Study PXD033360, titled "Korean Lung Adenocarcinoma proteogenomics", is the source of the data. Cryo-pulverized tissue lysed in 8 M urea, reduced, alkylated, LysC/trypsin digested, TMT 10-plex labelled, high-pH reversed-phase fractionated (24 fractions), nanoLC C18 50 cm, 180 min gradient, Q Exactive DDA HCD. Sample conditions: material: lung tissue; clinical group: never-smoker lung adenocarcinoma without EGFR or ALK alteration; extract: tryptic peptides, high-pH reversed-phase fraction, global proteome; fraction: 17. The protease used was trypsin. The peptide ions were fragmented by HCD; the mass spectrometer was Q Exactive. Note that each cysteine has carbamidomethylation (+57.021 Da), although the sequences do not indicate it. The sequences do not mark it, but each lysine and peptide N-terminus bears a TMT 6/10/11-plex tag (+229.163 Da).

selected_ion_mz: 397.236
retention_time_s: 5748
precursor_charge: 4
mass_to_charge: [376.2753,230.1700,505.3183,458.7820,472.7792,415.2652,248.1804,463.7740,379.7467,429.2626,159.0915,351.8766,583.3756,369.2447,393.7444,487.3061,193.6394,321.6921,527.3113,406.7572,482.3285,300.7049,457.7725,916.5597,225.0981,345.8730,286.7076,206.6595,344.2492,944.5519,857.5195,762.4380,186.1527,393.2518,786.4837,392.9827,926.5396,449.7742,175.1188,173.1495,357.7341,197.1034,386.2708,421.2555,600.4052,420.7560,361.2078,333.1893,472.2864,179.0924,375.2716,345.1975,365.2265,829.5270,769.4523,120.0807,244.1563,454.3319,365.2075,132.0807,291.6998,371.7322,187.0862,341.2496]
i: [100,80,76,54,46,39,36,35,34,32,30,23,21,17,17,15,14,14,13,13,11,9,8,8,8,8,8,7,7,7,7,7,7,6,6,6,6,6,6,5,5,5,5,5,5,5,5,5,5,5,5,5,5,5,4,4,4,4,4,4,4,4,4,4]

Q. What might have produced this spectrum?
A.
1. RLTWASHEK: 99%

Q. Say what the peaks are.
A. 159.0915 immonium W, 193.6394 b(1) 2+, 197.1034 internal SH-CO, 225.0981 internal SH, 230.1700 cleaved tag, 244.1563 y(2)-H2O 2+, 291.6998 b(3)-H2O 2+, 300.7049 b(3) 2+, 321.6921 y(3) 2+, 361.2078 b(7) 3+, 365.2075 y(4) 2+, 376.2753 y(1), 386.2708 b(1), 392.9827 prec-NH3 4+, 393.7444 b(4) 2+, 429.2626 b(5) 2+, 463.7740 b(6)-H2O 2+, 472.7792 b(6) 2+, 482.3285 b(2)-NH3, 487.3061 y(2)-H2O, 505.3183 y(2), 583.3756 b(3)-NH3, 600.4052 b(3), 769.4523 b(4)-NH3, 786.4837 b(4), 829.5270 a(5), 857.5195 b(5), 916.5597 a(6), 926.5396 b(6)-H2O, 944.5519 b(6)

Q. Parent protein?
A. Protein S100-A9 (S100A9, P06702), residues 85 to 93.

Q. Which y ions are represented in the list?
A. y1, y2, y3 and y4.

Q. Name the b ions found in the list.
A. b1, b3, b4, b5, b6 and b7.